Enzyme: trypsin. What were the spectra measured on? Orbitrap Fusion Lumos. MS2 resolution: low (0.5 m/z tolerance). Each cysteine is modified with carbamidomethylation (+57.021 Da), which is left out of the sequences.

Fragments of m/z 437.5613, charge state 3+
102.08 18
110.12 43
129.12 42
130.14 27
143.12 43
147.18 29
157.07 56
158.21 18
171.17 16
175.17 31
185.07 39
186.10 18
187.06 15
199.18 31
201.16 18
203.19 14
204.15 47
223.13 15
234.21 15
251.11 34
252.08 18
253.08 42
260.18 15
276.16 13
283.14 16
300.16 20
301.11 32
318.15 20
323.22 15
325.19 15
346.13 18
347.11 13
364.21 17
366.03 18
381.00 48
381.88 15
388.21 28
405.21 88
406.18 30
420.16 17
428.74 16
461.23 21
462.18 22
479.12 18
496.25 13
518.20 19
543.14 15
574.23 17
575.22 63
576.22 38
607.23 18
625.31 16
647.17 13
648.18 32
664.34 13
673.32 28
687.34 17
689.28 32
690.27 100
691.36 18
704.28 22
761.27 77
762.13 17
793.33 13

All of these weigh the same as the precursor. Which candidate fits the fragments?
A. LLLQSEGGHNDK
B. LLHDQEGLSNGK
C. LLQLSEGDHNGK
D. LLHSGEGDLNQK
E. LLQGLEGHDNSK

Answer B: LLHDQEGLSNGK.

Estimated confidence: 99%
Annotation: 147.18 (y1 +K), 204.15 (y2 +G), 318.15 (y3 +N), 405.21 (y4 +S), 518.20 (y5 +L), 575.22 (y6 +G), 704.28 (y7 +E), 543.14 (y10++ +HDQ), 364.21 (b3 +LLH), 479.12 (b4 +D), 607.23 (b5 +Q), 793.33 (b7 +EG), 129.12 (y1-H2O), 300.16 (y3-H2O), 346.13 (b3-H2O), 461.23 (b4-H2O), 199.18 (a2), 388.21 (y4-NH3 or b7-H2O++), 110.12 (imm H), 406.18 (y4 M+1)